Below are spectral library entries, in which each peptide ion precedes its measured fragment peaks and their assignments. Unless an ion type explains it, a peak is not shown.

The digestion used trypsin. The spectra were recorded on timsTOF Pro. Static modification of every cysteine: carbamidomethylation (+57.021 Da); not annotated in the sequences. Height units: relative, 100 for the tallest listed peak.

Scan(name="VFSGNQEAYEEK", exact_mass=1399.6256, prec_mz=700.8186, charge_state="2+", peaks=[(258.145, 6.3, "y_2-H2O"), (329.146, 6.8, "int. QEA"), (405.200, 14.6, "y_3"), (534.227, 7.0, "y_9^2"), (568.263, 12.1, "y_4"), (569.235, 11.1, "y_10-NH3^2"), (639.298, 37.0, "y_5"), (750.326, 11.9, "y_6-H2O"), (768.340, 34.3, "y_6"), (896.401, 32.5, "y_7"), (1010.437, 15.4, "y_8"), (1067.472, 15.5, "y_9"), (1137.462, 9.9, "y_10-NH3"), (1154.494, 100.0, "y_10"), (1301.566, 29.7, "y_11")])
Est. probability: 0.99

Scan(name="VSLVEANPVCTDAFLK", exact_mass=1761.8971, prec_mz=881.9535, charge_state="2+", peaks=[(282.184, 9.5, "b_3-H2O"), (300.193, 9.9, "b_3"), (371.268, 7.0, "a_4"), (399.261, 9.7, "b_4"), (429.236, 7.6, "int. SLVE"), (478.304, 6.8, "y_4"), (510.293, 6.2, "b_5-H2O"), (528.302, 6.5, "b_5"), (571.347, 3.5, "a_6"), (581.330, 5.0, "b_6-H2O"), (593.331, 3.9, "y_5"), (599.339, 10.9, "b_6"), (694.379, 6.9, "y_6"), (696.360, 11.8, "b_7-NH3"), (713.380, 20.3, "b_7"), (854.401, 19.7, "y_7"), (873.445, 7.2, "precursor-NH3^2"), (953.472, 6.9, "y_8"), (1050.528, 100.0, "y_9"), (1164.570, 30.9, "y_10"), (1235.610, 31.3, "y_11"), (1364.652, 19.2, "y_12"), (1445.709, 4.0, "y_13-H2O"), (1463.723, 13.6, "y_13"), (1576.813, 5.4, "y_14"), (1762.911, 20.5, "precursor")])
Est. probability: 0.99

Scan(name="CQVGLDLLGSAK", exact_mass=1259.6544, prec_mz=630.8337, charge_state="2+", peaks=[(272.072, 7.0, "b_2-NH3"), (289.099, 13.8, "b_2"), (360.167, 4.5, "a_3"), (362.201, 8.7, "y_4"), (371.227, 4.6, "int. LLGS"), (475.284, 14.9, "y_5"), (541.241, 5.5, "b_5-NH3"), (588.370, 18.0, "y_6"), (673.297, 5.1, "b_6"), (703.401, 22.8, "y_7"), (816.493, 16.2, "y_8"), (873.503, 100.0, "y_9"), (972.574, 50.6, "y_10"), (1083.585, 14.4, "y_11-NH3")])
Est. probability: 0.99

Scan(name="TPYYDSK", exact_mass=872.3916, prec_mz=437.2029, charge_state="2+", peaks=[(331.163, 26.0, "y_3-H2O"), (362.172, 15.9, "b_3"), (386.682, 30.3, "y_6^2"), (512.238, 82.3, "y_4"), (539.211, 18.8, "int. PYYD"), (675.299, 100.0, "y_5"), (772.352, 20.2, "y_6")])
Est. probability: 0.90